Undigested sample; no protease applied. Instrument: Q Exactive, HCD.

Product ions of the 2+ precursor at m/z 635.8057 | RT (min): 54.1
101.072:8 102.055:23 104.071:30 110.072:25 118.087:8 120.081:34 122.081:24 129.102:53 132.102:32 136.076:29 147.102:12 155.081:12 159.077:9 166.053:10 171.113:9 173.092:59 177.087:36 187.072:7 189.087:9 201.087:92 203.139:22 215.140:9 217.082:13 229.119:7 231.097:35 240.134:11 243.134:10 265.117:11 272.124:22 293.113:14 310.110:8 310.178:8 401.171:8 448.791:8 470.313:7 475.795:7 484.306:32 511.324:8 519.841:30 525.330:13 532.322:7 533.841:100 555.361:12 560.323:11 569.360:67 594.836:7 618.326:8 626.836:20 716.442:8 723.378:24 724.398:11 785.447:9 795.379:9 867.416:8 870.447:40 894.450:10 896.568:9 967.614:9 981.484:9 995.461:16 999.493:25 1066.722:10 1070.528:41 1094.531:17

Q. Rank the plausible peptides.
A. AEAEFYRQVSA
Certainty: 0.99

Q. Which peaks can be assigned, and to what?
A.
101.072 → imm(Q)
102.055 → imm(E)
120.081 → imm(F)
136.076 → imm(Y)
159.077 → y2-H2O
173.092 → a2
177.087 → y2
201.087 → b2
272.124 → b3
401.171 → b4
560.323 → y5
723.378 → y6
870.447 → y7
981.484 → y8-H2O
995.461 → b8
999.493 → y8
1070.528 → y9
1094.531 → b9

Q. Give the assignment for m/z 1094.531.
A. m/z 1094.531 represents b9, namely the first 9 residues (AEAEFYRQV), charge 1+.

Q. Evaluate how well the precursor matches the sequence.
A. The deviation from the calculated m/z of 635.8068 is -1.7 ppm.

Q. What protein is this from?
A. BCL-6 corepressor (BCOR, Q6W2J9), residues 1693 to 1703.

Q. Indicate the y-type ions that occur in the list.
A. y2, y5, y6, y7, y8 and y9.